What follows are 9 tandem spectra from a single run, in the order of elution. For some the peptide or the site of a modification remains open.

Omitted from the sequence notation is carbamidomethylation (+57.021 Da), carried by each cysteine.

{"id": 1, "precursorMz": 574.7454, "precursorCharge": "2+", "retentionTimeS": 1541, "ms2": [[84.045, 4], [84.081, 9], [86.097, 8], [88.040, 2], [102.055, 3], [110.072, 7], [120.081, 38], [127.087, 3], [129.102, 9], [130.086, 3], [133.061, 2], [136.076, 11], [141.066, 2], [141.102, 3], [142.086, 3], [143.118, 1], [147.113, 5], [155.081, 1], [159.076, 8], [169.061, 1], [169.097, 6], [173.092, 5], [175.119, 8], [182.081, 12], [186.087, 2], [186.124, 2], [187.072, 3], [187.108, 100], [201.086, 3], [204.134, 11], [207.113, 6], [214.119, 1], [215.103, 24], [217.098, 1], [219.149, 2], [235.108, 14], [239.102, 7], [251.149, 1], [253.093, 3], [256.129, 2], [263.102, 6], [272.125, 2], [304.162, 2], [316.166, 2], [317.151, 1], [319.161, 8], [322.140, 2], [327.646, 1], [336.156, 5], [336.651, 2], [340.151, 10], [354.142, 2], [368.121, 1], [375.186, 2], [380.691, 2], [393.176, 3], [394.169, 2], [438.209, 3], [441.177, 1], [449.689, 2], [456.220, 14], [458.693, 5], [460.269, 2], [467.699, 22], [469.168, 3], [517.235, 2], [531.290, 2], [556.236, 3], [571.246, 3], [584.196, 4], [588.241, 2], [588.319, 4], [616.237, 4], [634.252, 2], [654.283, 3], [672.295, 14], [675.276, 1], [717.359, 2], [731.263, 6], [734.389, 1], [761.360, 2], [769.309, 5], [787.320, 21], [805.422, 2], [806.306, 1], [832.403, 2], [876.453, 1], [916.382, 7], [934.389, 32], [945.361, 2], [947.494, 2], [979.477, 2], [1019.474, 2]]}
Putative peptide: not identified

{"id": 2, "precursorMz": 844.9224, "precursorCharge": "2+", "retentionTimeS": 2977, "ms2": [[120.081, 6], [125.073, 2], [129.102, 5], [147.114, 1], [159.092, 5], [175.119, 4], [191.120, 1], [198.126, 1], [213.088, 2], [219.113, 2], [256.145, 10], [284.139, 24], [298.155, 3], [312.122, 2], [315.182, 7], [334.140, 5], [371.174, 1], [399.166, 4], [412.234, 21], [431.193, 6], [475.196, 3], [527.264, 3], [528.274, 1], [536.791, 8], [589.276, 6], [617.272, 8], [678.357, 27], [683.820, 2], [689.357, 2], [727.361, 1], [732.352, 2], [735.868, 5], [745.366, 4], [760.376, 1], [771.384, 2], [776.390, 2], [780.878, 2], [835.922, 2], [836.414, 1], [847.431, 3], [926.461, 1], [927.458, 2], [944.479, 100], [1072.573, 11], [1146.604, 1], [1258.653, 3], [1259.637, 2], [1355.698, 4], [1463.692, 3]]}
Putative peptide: FADPWKPASTASGPSR[+14.0157]
How sure: long shot, 30%
Matched peaks: {"imm(F)": 120.081, "imm(W)": 159.092, "a2": 191.120, "internal DP": 213.088, "b2": 219.113, "internal PW-28": 256.145, "internal PW": 284.139, "internal WK": 315.182, "b3": 334.140, "internal DPW": 399.166, "y4-18": 412.234, "b4": 431.193, "internal DPWK": 527.264, "y11-17(2+)": 528.274, "y11(2+)": 536.791, "a5": 589.276, "b5": 617.272, "y13(2+)": 678.357, "y7": 689.357, "b6-18": 727.361, "y14(2+)": 735.868, "b6": 745.366, "y15(2+)": 771.384, "y8": 776.390, "precursor-18(2+)": 835.922, "precursor-17(2+)": 836.414, "y9": 847.431, "y10-18": 926.461, "y10-17": 927.458, "y10": 944.479, "y11": 1072.573, "y12": 1258.653, "y13": 1355.698}

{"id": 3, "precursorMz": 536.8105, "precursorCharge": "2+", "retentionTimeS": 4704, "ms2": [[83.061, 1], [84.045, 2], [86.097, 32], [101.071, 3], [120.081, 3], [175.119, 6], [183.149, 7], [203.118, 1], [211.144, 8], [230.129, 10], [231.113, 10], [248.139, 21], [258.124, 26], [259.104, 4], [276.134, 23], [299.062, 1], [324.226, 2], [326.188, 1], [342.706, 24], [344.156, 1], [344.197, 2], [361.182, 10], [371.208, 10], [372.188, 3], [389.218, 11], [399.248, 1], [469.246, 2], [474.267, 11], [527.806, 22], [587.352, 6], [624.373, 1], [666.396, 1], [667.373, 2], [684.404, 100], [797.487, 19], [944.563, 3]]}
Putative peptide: none found

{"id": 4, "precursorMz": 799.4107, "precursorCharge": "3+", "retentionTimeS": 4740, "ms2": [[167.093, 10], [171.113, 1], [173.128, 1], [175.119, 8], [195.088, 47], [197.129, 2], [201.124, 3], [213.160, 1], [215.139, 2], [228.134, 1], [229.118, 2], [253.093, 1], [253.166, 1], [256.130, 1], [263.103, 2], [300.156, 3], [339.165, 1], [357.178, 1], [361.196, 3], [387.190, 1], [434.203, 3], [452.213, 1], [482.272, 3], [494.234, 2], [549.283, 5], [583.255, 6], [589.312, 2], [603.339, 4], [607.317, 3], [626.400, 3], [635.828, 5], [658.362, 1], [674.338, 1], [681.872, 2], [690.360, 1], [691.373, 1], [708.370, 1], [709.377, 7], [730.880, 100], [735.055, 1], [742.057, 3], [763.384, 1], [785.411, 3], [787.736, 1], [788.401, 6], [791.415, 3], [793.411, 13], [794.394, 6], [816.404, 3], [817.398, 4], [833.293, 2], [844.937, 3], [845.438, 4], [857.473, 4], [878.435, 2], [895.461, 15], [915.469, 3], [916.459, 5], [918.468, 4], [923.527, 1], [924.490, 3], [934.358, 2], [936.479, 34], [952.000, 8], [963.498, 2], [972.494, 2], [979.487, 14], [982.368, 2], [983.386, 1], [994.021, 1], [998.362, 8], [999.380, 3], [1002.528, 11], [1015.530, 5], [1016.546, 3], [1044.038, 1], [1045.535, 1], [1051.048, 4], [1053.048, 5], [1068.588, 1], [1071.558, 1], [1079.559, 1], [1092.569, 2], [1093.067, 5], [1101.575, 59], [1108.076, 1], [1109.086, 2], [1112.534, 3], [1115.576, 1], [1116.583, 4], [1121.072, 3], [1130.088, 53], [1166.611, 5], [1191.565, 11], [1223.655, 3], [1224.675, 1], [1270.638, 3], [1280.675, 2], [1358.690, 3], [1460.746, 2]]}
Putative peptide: unknown

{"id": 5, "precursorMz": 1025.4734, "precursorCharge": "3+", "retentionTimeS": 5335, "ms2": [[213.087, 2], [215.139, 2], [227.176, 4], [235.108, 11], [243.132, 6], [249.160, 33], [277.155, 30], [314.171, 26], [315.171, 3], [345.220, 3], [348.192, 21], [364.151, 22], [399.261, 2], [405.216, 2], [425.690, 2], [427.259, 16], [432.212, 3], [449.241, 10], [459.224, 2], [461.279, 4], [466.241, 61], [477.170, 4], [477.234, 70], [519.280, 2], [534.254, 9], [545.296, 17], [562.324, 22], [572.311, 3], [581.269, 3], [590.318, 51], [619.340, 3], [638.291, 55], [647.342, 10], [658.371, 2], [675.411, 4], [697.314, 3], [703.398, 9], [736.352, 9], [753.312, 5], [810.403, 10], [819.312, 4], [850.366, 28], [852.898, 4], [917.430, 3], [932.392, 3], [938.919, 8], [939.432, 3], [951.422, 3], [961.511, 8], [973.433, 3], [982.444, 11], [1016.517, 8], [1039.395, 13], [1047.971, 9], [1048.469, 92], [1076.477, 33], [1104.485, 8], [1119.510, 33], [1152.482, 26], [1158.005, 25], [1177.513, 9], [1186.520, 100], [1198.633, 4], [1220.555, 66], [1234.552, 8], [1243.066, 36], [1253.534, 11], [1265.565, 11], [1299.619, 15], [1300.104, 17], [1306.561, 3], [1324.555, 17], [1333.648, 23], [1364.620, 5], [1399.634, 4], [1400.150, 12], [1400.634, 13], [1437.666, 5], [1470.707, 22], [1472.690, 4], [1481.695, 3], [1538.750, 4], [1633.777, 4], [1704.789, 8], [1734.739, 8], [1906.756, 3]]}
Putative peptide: no confident match

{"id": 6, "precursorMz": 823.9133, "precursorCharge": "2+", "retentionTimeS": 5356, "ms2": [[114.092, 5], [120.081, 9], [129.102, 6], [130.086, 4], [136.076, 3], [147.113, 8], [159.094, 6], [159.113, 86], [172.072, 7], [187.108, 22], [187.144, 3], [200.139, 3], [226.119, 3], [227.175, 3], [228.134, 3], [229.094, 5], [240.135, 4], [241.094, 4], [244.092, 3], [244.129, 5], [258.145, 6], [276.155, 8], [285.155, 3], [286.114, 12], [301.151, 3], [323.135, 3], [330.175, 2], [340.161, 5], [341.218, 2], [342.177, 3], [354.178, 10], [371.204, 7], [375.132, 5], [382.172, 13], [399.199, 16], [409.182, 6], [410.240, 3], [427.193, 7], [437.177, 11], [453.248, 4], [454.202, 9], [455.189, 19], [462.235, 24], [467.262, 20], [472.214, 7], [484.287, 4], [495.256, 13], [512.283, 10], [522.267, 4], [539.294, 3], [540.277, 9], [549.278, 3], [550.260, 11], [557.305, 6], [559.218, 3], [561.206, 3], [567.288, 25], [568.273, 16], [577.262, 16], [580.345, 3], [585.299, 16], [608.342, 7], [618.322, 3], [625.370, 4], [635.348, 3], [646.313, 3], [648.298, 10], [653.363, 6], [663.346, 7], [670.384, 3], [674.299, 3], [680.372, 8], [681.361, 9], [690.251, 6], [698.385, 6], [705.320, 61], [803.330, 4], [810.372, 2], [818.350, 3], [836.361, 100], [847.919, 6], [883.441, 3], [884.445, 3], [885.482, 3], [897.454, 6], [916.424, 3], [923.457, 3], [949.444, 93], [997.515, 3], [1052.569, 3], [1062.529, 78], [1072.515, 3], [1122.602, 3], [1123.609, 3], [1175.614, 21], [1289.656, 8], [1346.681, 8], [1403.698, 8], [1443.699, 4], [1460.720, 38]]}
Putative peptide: no peptide assigned

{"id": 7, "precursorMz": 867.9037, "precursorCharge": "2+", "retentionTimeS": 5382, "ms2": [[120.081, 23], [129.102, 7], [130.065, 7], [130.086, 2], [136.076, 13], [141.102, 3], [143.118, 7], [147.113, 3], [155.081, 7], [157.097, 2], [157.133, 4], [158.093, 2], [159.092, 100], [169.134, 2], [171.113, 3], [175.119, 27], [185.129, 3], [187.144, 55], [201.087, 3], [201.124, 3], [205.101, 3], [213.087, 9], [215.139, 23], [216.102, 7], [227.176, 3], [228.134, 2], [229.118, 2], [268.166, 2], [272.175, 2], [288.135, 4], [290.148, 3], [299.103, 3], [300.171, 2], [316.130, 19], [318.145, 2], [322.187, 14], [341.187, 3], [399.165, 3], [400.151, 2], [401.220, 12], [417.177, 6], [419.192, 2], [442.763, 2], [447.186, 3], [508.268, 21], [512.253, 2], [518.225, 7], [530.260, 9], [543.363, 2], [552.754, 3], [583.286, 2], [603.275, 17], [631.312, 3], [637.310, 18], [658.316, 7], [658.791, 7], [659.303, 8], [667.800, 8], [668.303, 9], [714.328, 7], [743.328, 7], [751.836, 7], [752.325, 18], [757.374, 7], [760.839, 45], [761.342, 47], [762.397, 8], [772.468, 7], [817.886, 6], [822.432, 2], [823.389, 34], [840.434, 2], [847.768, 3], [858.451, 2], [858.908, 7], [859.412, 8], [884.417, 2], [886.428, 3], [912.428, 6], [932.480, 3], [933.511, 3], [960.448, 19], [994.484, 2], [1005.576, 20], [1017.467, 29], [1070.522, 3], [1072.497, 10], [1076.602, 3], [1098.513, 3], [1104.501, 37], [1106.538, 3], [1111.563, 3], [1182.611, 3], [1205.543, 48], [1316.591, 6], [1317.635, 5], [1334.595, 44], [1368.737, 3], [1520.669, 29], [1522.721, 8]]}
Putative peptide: no reliable match

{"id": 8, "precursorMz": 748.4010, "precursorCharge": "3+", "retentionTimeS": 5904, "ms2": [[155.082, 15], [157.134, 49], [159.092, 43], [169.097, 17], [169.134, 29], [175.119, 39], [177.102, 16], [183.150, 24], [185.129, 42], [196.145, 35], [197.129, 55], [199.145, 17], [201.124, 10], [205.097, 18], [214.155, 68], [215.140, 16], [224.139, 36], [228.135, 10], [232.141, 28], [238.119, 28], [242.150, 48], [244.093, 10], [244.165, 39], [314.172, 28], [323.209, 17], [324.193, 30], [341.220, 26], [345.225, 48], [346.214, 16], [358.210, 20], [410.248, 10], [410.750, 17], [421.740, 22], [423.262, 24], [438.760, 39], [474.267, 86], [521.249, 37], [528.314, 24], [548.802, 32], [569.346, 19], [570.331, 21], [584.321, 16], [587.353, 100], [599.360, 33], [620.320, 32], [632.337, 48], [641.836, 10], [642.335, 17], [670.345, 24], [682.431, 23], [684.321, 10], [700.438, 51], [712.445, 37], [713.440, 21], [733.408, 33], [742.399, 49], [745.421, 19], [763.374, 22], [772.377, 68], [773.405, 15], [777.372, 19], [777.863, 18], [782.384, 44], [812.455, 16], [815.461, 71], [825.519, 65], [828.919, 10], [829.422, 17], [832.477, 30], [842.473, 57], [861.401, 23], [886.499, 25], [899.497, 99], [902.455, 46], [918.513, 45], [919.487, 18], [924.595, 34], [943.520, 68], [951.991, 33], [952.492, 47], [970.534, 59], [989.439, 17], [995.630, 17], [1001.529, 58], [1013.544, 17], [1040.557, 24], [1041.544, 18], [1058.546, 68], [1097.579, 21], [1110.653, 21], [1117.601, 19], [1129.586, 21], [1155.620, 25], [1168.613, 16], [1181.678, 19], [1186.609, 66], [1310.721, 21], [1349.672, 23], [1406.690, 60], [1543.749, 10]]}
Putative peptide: not identified

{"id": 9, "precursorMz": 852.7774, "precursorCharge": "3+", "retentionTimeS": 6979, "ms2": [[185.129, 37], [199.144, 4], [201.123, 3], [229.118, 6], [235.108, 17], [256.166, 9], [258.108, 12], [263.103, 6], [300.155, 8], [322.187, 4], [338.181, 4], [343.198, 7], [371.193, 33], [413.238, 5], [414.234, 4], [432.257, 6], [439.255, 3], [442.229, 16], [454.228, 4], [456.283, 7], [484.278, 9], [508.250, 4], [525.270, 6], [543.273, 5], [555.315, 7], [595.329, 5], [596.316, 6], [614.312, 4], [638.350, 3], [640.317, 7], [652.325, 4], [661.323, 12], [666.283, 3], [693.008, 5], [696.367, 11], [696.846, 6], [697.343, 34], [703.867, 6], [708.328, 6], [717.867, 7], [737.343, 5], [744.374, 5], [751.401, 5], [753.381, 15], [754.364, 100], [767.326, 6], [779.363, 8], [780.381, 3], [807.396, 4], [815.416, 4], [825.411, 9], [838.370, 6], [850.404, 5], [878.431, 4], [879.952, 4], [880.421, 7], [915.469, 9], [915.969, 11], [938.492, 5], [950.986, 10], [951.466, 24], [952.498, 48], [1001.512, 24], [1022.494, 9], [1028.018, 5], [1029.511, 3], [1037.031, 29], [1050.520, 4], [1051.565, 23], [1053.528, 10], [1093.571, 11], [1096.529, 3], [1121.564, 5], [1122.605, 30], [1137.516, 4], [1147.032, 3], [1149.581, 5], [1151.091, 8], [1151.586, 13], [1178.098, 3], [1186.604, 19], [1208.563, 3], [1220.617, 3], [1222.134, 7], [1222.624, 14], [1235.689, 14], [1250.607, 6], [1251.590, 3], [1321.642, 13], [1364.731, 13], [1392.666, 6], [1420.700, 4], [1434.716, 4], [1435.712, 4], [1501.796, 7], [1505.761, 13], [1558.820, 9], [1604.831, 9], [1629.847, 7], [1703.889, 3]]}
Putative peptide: no confident match

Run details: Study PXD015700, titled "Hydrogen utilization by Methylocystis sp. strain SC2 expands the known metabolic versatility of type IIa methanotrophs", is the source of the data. The origin of the sample is Methylocystis hydrogenophila. The sample: strain: SC2; material: cells. Cleavage enzyme: trypsin. Mass spectrometer used: Q Exactive.